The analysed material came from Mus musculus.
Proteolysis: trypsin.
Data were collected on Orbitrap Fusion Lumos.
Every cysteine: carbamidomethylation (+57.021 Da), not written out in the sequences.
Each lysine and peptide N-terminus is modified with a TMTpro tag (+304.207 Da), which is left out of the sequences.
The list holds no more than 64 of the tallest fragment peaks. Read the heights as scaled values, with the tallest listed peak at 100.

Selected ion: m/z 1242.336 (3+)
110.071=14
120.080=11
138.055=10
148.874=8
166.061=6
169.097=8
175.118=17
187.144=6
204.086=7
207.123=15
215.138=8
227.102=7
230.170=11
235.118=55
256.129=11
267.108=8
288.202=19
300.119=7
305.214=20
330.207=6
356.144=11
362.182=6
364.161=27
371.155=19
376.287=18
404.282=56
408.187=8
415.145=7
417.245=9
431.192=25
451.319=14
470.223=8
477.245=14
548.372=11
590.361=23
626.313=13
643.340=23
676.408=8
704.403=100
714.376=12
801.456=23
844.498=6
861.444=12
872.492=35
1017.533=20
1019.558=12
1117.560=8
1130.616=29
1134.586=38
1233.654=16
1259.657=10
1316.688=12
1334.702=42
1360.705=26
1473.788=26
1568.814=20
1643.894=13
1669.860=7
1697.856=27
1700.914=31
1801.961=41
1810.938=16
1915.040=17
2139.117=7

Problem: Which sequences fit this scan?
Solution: VWNPAFDVTPHELITGGIITELGVFAPEELR (99%)

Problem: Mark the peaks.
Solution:
- immonium H, 110.071
- immonium F, 120.080
- int(PA), 169.097
- y1, 175.118
- int(IT-CO), 187.144
- int(PH-CO), 207.123
- int(IT), 215.138
- int(PE), 227.102
- int(PH), 235.118
- int(HE), 267.108
- y2, 288.202
- tag ion, 305.214
- int(PEE), 356.144
- int(PHE), 364.161
- a1, 376.287
- b1, 404.282
- y3, 417.245
- int(PAFD), 431.192
- int(PHEL), 477.245
- b2, 590.361
- y5-NH3, 626.313
- y5, 643.340
- a3, 676.408
- b3, 704.403
- y6, 714.376
- b4, 801.456
- a5, 844.498
- y7, 861.444
- b5, 872.492
- y9, 1017.533
- b6, 1019.558
- b7-NH3, 1117.560
- y10, 1130.616
- b7, 1134.586
- b8, 1233.654
- y11, 1259.657
- b9-H2O, 1316.688
- b9, 1334.702
- y12, 1360.705
- y13, 1473.788
- b11, 1568.814
- y15, 1643.894
- a12, 1669.860
- b12, 1697.856
- y16, 1700.914
- y17, 1801.961
- b13, 1810.938
- y18, 1915.040
- b17, 2139.117

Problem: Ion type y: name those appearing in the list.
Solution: y1, y2, y3, y5, y6, y7, y9, y10, y11, y12, y13, y15, y16, y17 and y18.